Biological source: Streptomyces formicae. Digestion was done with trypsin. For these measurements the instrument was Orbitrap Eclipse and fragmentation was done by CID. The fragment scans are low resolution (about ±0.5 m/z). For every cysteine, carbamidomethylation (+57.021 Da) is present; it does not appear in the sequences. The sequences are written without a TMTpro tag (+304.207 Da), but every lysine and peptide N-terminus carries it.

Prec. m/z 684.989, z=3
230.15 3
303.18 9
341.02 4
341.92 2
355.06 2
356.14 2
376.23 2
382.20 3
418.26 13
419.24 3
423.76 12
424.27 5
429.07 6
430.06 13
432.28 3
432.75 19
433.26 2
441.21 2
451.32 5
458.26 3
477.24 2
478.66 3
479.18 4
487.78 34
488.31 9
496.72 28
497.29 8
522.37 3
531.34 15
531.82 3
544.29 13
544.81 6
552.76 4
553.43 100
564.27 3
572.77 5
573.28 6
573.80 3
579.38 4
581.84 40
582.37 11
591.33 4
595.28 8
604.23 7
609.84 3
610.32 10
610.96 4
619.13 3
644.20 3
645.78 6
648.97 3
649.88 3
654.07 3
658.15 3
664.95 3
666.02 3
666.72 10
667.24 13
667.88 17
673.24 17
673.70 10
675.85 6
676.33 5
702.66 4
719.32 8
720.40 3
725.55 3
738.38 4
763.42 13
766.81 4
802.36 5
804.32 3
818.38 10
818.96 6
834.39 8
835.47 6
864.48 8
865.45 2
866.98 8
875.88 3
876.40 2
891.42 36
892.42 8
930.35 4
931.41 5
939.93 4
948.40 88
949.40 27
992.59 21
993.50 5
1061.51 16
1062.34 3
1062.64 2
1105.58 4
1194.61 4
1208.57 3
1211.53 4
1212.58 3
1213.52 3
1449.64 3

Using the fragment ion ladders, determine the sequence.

Precursor m/z = 684.989, charge = 3+, neutral mass = 2051.945 Da.

We read the y series from the C-terminus, starting from water plus a proton (19.018):
y2 303.18: +284.16 = a gap, perhaps F + H, or H + M(+15.99), or Q + R
y3 418.26: +115.08 = D
y4 604.23: +185.97 = W
y5 719.32: +115.09 = D
y6 834.39: +115.07 = D
y7 891.42: +57.03 = G
y8 948.40: +56.98 = G
y9 1061.51: +113.11 = L/I
Intact peptide (MH+) less the final y ion: 991.44 = a gap, left open

Reading the b ions from the N-terminus, with a proton (1.007) as the start:
b1 376.23: +375.22 = A with the terminal +304.21
b2 477.24: +101.01 = T
b3 591.33: +114.09 = N
b5 763.42: +172.09 = a gap, perhaps A + T, or D + G
b6 864.48: +101.06 = T
b7 992.59: +128.11 = Q
b8 1105.58: +112.99 = L/I
b ion 1449.64: +344.06 = a gap, left open

These singly charged ions give only part of the sequence: ATN[172.09 Da]TQLGGDDWD[284.16 Da]. L stands for leucine or isoleucine, which have the same mass.

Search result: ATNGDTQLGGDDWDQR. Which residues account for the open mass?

172.09 = GD (calculated 172.048)
284.16 = QR (calculated 284.160)
The whole peptide comes to 2051.947 Da, against 2051.945 measured.

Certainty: 0.99
What each peak is: y2 303.18; b1 376.23; y3 418.26; y3 iso1 419.24; b6^2 432.75; b2 477.24; y9^2 531.34; b8-H2O^2 544.29; b8^2 553.43; b9^2 581.84; b3 591.33; y10^2 595.28; y4 604.23; b10^2 610.32; y11^2 645.78; b11^2 667.88; y5 719.32; y5 iso1 720.40; b5 763.42; b13^2 818.38; y6 834.39; b6 864.48; b6 iso1 865.45; b14-H2O^2 866.98; b14^2 875.88; y7 891.42; y7 iso1 892.42; b15^2 939.93; y8 948.40; y8 iso1 949.40; b7 992.59; b7 iso1 993.50; y9 1061.51; y9 iso1 1062.34; b8 1105.58; b12 1449.64